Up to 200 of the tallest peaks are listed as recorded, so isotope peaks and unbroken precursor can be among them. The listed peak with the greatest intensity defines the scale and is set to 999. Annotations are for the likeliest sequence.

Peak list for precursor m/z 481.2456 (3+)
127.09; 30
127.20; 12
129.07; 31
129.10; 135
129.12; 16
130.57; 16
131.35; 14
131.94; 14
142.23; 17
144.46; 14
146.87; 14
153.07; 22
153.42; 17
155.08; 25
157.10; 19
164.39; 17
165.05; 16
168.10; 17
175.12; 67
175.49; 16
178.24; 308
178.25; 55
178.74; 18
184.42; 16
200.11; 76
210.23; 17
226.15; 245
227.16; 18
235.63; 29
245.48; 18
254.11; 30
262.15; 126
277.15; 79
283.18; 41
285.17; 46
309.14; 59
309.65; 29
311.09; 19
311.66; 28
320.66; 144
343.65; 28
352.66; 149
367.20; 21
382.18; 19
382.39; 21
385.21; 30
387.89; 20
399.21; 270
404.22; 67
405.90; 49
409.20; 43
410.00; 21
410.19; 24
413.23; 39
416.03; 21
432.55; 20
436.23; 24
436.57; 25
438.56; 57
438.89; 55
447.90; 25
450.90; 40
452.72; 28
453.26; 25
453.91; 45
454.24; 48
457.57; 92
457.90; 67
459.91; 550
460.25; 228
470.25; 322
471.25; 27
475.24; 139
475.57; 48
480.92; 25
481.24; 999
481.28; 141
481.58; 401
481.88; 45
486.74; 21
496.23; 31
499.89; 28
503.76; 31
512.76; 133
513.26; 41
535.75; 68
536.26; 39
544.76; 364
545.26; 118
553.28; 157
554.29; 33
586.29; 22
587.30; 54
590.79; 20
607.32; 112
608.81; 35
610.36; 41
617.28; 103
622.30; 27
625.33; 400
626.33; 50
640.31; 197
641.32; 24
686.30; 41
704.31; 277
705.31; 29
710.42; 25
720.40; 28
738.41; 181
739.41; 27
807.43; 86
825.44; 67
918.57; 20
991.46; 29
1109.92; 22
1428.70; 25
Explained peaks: y1+ (175.12) | y2+ (262.15) | y3+ (399.21) | y3++ (200.11) | y4+ (470.25) | y4++ (235.63) | y5+ (617.28) | y5++ (309.14) | y6+ (704.31) | y6++ (352.66) | y7++ (409.20) | y8++ (452.72) | y9+ (991.46) | y9++ (496.23) | y10++ (544.76) | y11++ (608.81) | y12+++ (438.56) | y13+++ (457.57) | b2+ (129.07) | b7+ (625.33) | b8+ (738.41) | b9+ (825.44) | b9++ (413.23) | b10++ (486.74) | b12++ (590.79) | y3-NH3+ (382.18) | y5-CH4SO+ (553.28) | y5-CH4SO++ (277.15) | y6-CH4SO+ (640.31) | y6-H2O+ (686.30) | y6-CH4SO++ (320.66) | y6-H2O++ (343.65) | y10-CH4SO++ (512.76) | y10-H2O++ (535.75) | b7-H2O+ (607.32) | b8-H2O+ (720.40) | b9-H2O+ (807.43) | b9-H2O++ (404.22) | a8+ (710.42) | prec-CH4SO+++ (459.91) | prec-H2O+++ (475.24) | prec+++ (481.24) | int. GP-CO (127.09) | int. GP (155.08) | int. PK (226.15) | int. GPK (283.18) | int. PSSL (385.21) | int. PKPSSL (610.36) | int. PK 13C (227.16) | y5++ 13C (309.65) | y12+++ 13C (438.89) | y13+++ 13C (457.90) | prec-CH4SO+++ 13C (460.25) | y4+ 13C (471.25) | prec-H2O+++ 13C (475.57) | prec+++ 13C (481.58) | y10-CH4SO++ 13C (513.26) | y10-H2O++ 13C (536.26) | y10++ 13C (545.26) | y5-CH4SO+ 13C (554.29) | b7+ 13C (626.33) | y6-CH4SO+ 13C (641.32) | y6+ 13C (705.31) | b8+ 13C (739.41)
Candidates:
#1 AGPKPSSLSM(+15.99)AHSR, probability 0.99
Modified residues: oxidation on M10; Precursor mass error: +0.4 ppm; Matched intensity: 81%; Cleavages seen: 13 of 13

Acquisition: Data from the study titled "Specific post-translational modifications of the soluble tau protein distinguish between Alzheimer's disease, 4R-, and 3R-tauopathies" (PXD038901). Sample species: Homo sapiens. Sample conditions: material: post mortem brain cortex. The sample was digested using trypsin. Run on Orbitrap Fusion Lumos, fragmented with HCD.